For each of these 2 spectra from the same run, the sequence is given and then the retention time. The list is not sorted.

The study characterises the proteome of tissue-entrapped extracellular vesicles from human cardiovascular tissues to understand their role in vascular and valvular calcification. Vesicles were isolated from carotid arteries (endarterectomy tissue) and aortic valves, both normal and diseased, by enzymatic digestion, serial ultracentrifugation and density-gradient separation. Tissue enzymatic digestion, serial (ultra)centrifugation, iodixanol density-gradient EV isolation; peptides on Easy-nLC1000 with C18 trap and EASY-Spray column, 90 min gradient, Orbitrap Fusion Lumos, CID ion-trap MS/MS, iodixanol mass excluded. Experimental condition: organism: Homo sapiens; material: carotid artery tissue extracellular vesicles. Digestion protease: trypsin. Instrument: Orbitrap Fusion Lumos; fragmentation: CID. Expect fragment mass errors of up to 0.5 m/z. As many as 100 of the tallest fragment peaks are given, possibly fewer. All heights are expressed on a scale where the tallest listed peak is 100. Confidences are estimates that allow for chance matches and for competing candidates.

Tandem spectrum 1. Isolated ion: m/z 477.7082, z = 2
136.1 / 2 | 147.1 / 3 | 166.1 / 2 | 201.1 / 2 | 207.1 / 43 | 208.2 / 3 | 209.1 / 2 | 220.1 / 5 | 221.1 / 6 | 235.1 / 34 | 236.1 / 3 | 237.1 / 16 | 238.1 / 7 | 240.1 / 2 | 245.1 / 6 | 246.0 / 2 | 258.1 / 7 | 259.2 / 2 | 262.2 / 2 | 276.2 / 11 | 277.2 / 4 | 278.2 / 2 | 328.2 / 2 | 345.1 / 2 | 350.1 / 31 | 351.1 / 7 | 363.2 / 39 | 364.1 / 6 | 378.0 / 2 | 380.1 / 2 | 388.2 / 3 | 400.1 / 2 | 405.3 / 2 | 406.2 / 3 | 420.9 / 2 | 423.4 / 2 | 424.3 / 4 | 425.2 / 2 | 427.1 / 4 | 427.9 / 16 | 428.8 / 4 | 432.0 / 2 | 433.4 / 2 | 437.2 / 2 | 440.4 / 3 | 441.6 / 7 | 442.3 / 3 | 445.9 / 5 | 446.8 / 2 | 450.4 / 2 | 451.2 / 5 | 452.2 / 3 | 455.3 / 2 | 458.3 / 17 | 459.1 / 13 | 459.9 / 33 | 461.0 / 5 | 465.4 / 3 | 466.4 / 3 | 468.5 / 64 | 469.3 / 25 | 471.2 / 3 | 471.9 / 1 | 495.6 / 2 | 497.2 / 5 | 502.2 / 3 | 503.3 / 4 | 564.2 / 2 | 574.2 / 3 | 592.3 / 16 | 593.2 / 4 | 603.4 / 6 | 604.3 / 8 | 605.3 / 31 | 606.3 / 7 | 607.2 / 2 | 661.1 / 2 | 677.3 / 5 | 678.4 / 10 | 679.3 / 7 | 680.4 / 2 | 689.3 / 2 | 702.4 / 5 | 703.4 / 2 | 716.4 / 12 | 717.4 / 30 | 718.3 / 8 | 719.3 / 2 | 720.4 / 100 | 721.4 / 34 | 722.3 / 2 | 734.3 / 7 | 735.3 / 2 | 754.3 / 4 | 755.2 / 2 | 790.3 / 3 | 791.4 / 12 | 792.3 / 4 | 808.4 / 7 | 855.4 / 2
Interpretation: M[Dioxidation]ADELSEK
Chance of being right: 0.90
Identified fragments:
* 147.1 = y(1)
* 207.1 = a(2)
* 235.1 = b(2)
* 258.1 = y(2)-H2O
* 276.2 = y(2)
* 350.1 = b(3)
* 351.1 = b(3)+i
* 363.2 = y(3)
* 364.1 = y(3)+i
* 458.3 = y(4)-H2O
* 468.5 = precursor-H2O^2
* 574.2 = b(5)-H2O
* 592.3 = b(5)
* 593.2 = b(5)+i
* 605.3 = y(5)
* 606.3 = y(5)+i
* 702.4 = y(6)-H2O
* 720.4 = y(6)
* 721.4 = y(6)+i
* 790.3 = b(7)-H2O
* 791.4 = y(7)
* 792.3 = y(7)+i
* 808.4 = b(7)
Retention time: 8.6 min

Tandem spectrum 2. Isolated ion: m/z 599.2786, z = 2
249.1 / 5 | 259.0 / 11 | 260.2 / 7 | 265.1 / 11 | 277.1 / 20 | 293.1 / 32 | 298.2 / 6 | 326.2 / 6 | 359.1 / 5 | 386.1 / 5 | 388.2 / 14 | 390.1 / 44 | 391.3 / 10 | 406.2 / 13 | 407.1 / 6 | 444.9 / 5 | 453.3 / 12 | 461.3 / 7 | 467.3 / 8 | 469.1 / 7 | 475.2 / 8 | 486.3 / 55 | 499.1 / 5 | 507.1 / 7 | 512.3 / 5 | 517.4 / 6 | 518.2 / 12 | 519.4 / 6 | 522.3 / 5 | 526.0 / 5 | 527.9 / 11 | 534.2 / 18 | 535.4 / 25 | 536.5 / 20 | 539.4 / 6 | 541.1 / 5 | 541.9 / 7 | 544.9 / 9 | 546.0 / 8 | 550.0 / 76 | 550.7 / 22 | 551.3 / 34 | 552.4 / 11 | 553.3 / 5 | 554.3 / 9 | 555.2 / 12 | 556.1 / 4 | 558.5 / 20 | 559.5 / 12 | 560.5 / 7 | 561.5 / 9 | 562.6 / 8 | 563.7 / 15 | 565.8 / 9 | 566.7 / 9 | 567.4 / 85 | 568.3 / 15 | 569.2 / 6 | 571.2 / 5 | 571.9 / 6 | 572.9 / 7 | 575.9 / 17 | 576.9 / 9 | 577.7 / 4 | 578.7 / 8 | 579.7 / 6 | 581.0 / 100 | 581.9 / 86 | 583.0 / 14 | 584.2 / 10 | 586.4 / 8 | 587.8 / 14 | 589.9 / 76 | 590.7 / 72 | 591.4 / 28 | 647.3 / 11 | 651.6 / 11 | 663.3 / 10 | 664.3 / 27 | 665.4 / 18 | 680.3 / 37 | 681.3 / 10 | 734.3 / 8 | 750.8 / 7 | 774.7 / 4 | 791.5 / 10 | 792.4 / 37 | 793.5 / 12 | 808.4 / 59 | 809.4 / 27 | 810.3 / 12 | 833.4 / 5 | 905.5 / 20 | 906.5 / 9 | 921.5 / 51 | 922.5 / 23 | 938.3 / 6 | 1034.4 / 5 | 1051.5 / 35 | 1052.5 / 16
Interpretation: M[Oxidation]ELQEM[Dioxidation]QLK
Chance of being right: 0.85
Identified fragments:
* 249.1 = a(2)
* 259.0 = b(2)-H2O
* 277.1 = b(2)
* 388.2 = y(3)
* 390.1 = b(3)
* 391.3 = b(3)+i
* 461.3 = y(7)^2
* 518.2 = b(4)
* 551.3 = y(4)
* 552.4 = y(4)+i
* 647.3 = b(5)
* 663.3 = y(5)-NH3
* 680.3 = y(5)
* 681.3 = y(5)+i
* 808.4 = y(6)
* 809.4 = y(6)+i
* 921.5 = y(7)
* 922.5 = y(7)+i
* 938.3 = b(7)
* 1034.4 = b(8)-NH3
* 1051.5 = b(8)
* 1052.5 = b(8)+i
Retention time: 17.5 min